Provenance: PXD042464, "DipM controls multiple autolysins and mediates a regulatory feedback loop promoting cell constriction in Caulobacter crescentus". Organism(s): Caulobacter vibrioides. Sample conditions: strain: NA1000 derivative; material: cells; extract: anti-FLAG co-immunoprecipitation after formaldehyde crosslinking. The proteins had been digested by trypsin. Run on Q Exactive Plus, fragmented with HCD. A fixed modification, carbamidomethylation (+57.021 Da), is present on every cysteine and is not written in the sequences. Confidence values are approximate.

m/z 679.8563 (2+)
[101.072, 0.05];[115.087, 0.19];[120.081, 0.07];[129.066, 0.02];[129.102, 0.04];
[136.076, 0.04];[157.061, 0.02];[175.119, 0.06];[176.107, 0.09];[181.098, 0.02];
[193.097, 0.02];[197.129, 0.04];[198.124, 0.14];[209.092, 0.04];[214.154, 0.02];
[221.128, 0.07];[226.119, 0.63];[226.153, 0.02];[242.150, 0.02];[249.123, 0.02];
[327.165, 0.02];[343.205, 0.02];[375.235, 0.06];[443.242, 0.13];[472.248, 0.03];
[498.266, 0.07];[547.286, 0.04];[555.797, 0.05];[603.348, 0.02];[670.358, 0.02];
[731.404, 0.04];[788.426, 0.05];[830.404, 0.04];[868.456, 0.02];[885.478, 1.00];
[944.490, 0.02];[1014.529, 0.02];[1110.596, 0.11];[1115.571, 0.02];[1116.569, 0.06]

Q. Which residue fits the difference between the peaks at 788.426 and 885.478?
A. Here the gap is 97.052, a match for proline (P) with its residue mass of 97.053.

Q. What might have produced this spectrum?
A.
  FTPQPGGALDSLR [99%]

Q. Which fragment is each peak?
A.
y1: 175.119
y3: 375.235
y5: 603.348
y7: 731.404
y8: 788.426
y9: 885.478
y9²⁺: 443.242
y11: 1110.596
y11²⁺: 555.797
b2: 249.123
y4-H2O: 472.248
y9-NH3: 868.456
y10-H2O²⁺: 498.266
y11-NH3²⁺: 547.286
a2: 221.128
internal-GA: 129.066
internal-PQ-CO: 198.124
internal-PQ: 226.119
internal-GAL: 242.150
internal-TPQ: 327.165
immonium Q: 101.072
immonium F: 120.081

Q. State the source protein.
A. Anthranilate synthase component 1 (trpE, A0A0H3C9J6), residues 93 to 105.

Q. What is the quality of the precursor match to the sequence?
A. The m/z calculates to 679.8568, so the error is -0.7 ppm.